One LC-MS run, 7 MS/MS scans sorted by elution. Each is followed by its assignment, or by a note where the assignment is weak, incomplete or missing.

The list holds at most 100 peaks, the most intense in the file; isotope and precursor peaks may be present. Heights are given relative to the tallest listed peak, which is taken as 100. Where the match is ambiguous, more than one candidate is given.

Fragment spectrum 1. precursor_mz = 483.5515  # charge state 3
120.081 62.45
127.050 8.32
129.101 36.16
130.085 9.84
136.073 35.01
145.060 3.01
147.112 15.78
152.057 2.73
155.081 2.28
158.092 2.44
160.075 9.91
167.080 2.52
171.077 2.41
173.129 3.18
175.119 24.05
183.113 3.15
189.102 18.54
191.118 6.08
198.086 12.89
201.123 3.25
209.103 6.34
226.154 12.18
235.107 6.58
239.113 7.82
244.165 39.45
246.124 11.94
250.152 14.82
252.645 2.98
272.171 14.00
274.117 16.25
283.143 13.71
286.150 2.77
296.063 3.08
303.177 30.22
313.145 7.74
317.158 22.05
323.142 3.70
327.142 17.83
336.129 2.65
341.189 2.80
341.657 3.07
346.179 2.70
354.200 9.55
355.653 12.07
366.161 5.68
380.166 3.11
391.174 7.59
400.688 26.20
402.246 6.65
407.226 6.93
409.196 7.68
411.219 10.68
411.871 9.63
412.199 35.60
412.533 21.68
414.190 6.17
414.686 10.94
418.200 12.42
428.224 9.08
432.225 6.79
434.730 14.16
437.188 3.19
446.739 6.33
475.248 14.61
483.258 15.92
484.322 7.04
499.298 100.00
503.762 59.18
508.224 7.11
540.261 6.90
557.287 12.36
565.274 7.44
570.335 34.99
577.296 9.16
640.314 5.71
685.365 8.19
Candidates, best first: {"AGS(ph)FGGAGGHAPGVAR": 0.95}
Chemical formula: C58H90N21O21P
Explained intensity: 37%
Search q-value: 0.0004
Protein match: Heterogeneous nuclear ribonucleoprotein M (HNRNPM, P52272)
Ions assigned:
120.081	F immonium
158.092	y1-NH3
175.119	y1
198.086	b3-H3PO4
250.152	y5^2+
296.063	b3
354.200	y7^2+
391.174	b10-H3PO4^2+
402.246	y4
411.219	y9^2+
446.739	y10^2+
475.248	y11^2+
499.298	y5
503.762	y12^2+
570.335	y6
577.296	y13^2+
640.314	y15-H3PO4^2+

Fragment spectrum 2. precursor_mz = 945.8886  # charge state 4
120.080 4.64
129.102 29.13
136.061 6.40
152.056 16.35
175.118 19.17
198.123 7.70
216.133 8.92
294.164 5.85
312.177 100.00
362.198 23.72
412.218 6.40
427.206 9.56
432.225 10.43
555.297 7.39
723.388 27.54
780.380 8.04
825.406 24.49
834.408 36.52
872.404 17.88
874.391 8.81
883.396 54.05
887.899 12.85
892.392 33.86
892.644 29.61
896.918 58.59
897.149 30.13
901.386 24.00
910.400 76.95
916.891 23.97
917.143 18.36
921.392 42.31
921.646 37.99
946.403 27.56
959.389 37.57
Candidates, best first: {"KSSFNVS(ph)DVARPEAAGS(ph)PPEEGGC(cam)TEGT(ph)PAKDHR": 0.20, "KSS(ph)FNVSDVARPEAAGS(ph)PPEEGGC(cam)TEGT(ph)PAKDHR": 0.20, "KS(ph)SFNVSDVARPEAAGS(ph)PPEEGGC(cam)TEGT(ph)PAKDHR": 0.05, "KSS(ph)FNVSDVARPEAAGS(ph)PPEEGGC(cam)T(ph)EGTPAKDHR": 0.05, "none of these": 0.50}
Ions assigned (first sequence):
120.080	F immonium
175.118	y1
198.123	b2-H2O
216.133	b2
294.164	y2-H2O
312.177	y2
362.198	y6^2+
412.218	int PAKD
427.206	y3
432.225	b4-H2O
555.297	y4
723.388	y6
883.396	b17-H3PO4^2+
910.400	y17-H3PO4^2+
921.392	parent-H3PO4^4+
921.646	parent-H3PO4^4+ iso1
959.389	y17^2+

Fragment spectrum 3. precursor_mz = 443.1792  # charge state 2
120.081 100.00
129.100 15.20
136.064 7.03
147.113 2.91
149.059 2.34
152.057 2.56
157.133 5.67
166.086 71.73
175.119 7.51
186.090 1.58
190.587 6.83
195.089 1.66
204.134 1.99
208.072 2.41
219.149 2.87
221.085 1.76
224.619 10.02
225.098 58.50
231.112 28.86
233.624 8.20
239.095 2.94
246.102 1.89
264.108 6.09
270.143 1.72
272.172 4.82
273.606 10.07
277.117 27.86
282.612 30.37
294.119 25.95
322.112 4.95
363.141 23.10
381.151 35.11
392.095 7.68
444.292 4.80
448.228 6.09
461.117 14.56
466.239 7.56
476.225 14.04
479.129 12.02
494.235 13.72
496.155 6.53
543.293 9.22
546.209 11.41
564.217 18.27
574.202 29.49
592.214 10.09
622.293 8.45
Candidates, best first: {"SHS(ph)SIQF": 0.90, "S(ph)HSSIQF": 0.05}
Chemical formula: C35H53N10O15P
Explained intensity: 63%
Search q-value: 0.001
Protein match: Protein DOP1A (DOP1A, Q5JWR5)
Ions assigned (first sequence):
120.081	F immonium
166.086	y1
225.098	b2
277.117	y2-NH3
294.119	b3-H3PO4
381.151	b4-H3PO4
392.095	b3
461.117	b4-H2O
479.129	b4
494.235	b5-H3PO4
564.217	a5
574.202	b5-H2O
592.214	b5
622.293	b6-H3PO4

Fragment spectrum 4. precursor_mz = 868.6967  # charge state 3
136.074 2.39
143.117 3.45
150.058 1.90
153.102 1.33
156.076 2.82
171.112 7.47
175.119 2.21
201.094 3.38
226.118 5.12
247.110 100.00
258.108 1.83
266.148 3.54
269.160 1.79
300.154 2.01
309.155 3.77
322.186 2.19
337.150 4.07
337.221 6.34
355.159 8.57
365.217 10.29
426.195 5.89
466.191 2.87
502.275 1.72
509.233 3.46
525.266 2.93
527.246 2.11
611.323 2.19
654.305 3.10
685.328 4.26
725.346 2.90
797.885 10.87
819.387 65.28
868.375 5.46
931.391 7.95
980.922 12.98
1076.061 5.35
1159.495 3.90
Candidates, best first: {"VAEPGAEATSSTGEESGS(ph)EHPPAVPM": 0.25, "VAEPGAEATSSTGEES(ph)GSEHPPAVPM": 0.25, "VAEPGAEATSS(ph)TGEESGSEHPPAVPM": 0.10, "VAEPGAEATS(ph)STGEESGSEHPPAVPM": 0.10, "none of these": 0.30}
Ions assigned (first sequence):
143.117	a2
150.058	y1
153.102	b2-H2O
171.112	b2
226.118	int PGA
247.110	y2
258.108	int GAE
266.148	int PPA
300.154	b3
355.159	int AEPG
365.217	int PPAV
426.195	int PGAEA
525.266	b6
527.246	int PGAEAT
611.323	y6
654.305	b7
725.346	b8

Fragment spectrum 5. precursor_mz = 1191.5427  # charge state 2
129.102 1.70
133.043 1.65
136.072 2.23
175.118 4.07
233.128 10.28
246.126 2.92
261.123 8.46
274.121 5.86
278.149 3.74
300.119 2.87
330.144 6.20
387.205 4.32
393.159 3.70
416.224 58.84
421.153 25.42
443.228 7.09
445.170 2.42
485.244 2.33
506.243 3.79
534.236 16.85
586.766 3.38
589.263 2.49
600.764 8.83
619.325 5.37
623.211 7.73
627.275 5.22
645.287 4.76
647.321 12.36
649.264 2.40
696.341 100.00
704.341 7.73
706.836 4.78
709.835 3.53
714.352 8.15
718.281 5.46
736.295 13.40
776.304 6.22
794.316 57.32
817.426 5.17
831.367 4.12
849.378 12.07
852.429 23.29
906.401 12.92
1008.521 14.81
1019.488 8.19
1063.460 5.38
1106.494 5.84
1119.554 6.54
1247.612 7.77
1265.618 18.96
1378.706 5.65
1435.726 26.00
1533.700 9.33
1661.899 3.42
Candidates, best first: {"SDPYC(cam)LLGIEQGVGVPGGS(ph)PGSR": 0.99}
Chemical formula: C98H157N28O37PS
Explained intensity: 83%
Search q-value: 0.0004
Protein match: Protein unc-13 homolog D (UNC13D, Q70J99)
Ions assigned:
133.043	C(cam) immonium
175.118	y1
233.128	int PY-CO
246.126	int C(cam)L-CO
261.123	int PY
274.121	int C(cam)L
300.119	b3
387.205	int C(cam)LL
416.224	y4
421.153	int PYC(cam)
445.170	b4-H2O
485.244	y5-H3PO4
534.236	int PYC(cam)L
623.211	b5
647.321	int PYC(cam)LL
696.341	y8-H3PO4
704.341	int PYC(cam)LLG
718.281	b6-H2O
736.295	b6
776.304	y8-H2O
794.316	y8
831.367	b7-H2O
849.378	b7
852.429	y10-H3PO4
906.401	b8
1008.521	y12-H3PO4
1019.488	b9
1106.494	y12
1265.618	y14-H3PO4
1378.706	y15-H3PO4
1435.726	y16-H3PO4
1533.700	y16
1661.899	y18-H3PO4

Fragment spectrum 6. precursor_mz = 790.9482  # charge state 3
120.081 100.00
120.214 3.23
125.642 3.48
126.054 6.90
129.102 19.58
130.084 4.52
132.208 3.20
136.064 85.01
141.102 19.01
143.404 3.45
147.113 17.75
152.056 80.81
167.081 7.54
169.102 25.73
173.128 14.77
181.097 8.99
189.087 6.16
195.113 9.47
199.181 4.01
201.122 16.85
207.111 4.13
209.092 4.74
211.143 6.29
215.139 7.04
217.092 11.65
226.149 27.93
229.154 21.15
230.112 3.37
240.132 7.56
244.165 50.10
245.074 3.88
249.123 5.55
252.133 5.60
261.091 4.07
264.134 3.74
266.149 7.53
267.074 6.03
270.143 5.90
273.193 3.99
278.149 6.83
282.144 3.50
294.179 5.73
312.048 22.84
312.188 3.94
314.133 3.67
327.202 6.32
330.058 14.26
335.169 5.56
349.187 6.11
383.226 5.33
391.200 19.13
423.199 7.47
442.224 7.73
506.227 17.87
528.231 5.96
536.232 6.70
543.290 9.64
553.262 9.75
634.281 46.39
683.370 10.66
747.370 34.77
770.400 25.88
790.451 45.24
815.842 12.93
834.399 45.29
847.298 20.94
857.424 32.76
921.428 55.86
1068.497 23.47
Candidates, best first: {"S(ph)VAS(ph)NQS(ph)EMEFSSLQDM(ox)PK": 0.95}
Chemical formula: C87H142N23O44P3S2
Explained intensity: 43%
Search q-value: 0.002
Protein match: Cell cycle and apoptosis regulator protein 2 (CCAR2, Q8N163)
Ions assigned:
120.081	F immonium
129.102	y1-H2O
130.084	y1-NH3
147.113	y1
240.132	b3-H3PO4
244.165	y2
267.074	b2
327.202	y3-CH4SO
391.200	y3
506.227	y4
634.281	y5
683.370	y6-CH4SO
747.370	y6
770.400	y7-CH4SO
834.399	y7
921.428	y8
1068.497	y9

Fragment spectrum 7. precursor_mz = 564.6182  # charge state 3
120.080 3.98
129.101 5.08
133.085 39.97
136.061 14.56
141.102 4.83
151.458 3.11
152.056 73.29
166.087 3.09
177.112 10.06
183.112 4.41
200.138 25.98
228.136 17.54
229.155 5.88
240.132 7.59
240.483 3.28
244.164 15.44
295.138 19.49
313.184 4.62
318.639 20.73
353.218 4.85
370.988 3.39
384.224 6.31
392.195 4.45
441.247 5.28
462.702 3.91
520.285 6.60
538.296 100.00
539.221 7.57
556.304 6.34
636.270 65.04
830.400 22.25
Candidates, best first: {"NLTFDPAALLPGAS(ph)PK": 0.90}
Chemical formula: C74H119N18O25P
Explained intensity: 60%
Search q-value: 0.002
Protein match: CapZ-interacting protein (RCSD1, Q6JBY9)
Ions assigned:
120.080	F immonium
129.101	y1-H2O
200.138	a2
228.136	b2
240.132	int PAA
244.164	y2
313.184	y3-H3PO4
318.639	y6^2+
353.218	int PAAL
384.224	y4-H3PO4
441.247	y5-H3PO4
538.296	y6-H3PO4
539.221	y5
636.270	y6
830.400	b8

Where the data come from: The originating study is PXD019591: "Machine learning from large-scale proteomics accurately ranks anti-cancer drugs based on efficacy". Source species: Homo sapiens. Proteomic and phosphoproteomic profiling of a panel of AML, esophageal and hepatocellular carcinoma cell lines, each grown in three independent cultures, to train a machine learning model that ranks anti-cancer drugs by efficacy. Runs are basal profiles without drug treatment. Recorded for this sample: material: cancer cell line. Proteolysis: trypsin. What were the spectra measured on? Q Exactive Plus.